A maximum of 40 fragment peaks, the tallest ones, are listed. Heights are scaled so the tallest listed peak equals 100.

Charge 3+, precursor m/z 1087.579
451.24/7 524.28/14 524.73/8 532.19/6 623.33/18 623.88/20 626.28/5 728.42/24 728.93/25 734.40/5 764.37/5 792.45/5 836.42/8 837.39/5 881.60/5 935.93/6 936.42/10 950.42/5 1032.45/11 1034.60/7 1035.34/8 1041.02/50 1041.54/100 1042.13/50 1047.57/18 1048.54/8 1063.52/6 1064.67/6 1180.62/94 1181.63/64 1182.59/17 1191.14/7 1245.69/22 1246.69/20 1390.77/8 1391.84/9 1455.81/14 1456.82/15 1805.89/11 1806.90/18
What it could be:
#1 [+304.2071]-AGDWFSLVPIGDDGAPLPTPQQGWK[+304.2071], probability 90%
Chemical formula: C139[13C]14H228N32[15N]4O42; Calculated monoisotopic mass: 3259.7163 Da; Backbone bonds with an ion: 9 of 24; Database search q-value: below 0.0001; Taxon: Streptomyces formicae; Residues whose order the peaks leave open: A1-W4, S6-V8, P9-I10, G11-D13, G14-A15, P16-L17, P18-T19, P20-W24
Peak identities: {"451.24": "y1", "1047.57": "y6", "524.28": "y6++", "1245.69": "y8", "623.33": "y8++", "1455.81": "y10", "728.42": "y10++", "792.45": "y12++", "936.42": "y15++", "1041.54": "y17++", "1191.14": "y20++", "734.40": "b4", "881.60": "b5", "1180.62": "b8", "1390.77": "b10", "1805.89": "b15", "1063.52": "b7-H2O", "1032.45": "y17-NH3++ or y17-H2O++", "1048.54": "y6 M+1", "1181.63": "b8 M+1", "1246.69": "y8 M+1", "1456.82": "y10 M+1"}

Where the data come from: Sample origin: Streptomyces formicae. The sample: material: whole-cell biomass; medium: SFM agar; time: 5 days growth. For digestion, trypsin was used. Acquisition details: instrument Orbitrap Eclipse, fragmentation CID. Fragment masses are of low resolution, good to about 0.5 m/z.